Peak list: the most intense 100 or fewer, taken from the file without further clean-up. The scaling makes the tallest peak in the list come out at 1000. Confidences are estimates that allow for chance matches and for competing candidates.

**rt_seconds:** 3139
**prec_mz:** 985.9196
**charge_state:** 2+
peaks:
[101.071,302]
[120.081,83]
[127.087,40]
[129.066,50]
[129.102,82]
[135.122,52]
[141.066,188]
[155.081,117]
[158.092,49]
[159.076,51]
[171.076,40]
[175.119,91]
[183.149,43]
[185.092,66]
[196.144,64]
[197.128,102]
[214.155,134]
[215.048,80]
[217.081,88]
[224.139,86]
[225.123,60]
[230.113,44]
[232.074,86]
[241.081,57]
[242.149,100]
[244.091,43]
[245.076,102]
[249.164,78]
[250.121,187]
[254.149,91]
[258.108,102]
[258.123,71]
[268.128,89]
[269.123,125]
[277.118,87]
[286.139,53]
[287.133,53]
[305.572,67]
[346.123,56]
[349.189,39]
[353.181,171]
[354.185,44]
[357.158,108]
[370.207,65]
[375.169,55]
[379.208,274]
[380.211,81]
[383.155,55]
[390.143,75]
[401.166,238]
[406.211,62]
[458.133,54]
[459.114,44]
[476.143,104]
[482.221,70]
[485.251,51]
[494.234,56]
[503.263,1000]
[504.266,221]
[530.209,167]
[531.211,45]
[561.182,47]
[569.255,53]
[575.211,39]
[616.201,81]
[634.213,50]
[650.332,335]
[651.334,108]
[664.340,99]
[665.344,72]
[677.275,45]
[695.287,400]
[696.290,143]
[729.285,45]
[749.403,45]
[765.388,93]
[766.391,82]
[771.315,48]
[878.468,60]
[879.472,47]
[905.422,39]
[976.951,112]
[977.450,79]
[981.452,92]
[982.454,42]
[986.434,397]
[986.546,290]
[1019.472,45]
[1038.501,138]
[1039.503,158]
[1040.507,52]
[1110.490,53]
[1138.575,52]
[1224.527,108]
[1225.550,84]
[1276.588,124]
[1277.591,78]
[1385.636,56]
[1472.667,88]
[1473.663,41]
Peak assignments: 250.121 = y2 +CK, 349.189 = y3 +V, 406.211 = y4 +G, 503.263 = y5 +P, 650.332 = y6 +F, 749.403 = y7 +V, 981.452 = y9 +CE, 1110.490 = y10 +E, 1224.527 = y11 +N, 159.076 = b2 +GT, 287.133 = b3 +Q, 390.143 = b4 +C, 634.213 = b6 +ED, 129.102 = y1-H2O, 482.221 = y9-H2O^2, 141.066 = b2-H2O, 269.123 = b3-H2O, 616.201 = b6-H2O, 729.285 = b7-H2O, 254.149 = internal PGV, 357.158 = internal PGVC, 476.143 = internal QCED, 101.071 = immonium Q, 120.081 = immonium F, 504.266 = y5 M+1, 651.334 = y6 M+1, 982.454 = y9 M+1
Match: GTQCEDINECEVFPGVCK, 0.99
Mods: none | Molecular formula: C81H127N21O30S3 | Mass error: +1.4 ppm | Bonds covered: 13 of 17 | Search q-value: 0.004 | Taxon: Mus musculus | Precursor neutral mass: 1969.825 Da

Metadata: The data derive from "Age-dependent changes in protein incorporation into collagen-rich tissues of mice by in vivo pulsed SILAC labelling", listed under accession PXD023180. Sample species: Mus musculus. Sample details: treatment: pulsed SILAC heavy lysine diet. Proteins were proteolysed with trypsin. The fragmentation method was HCD.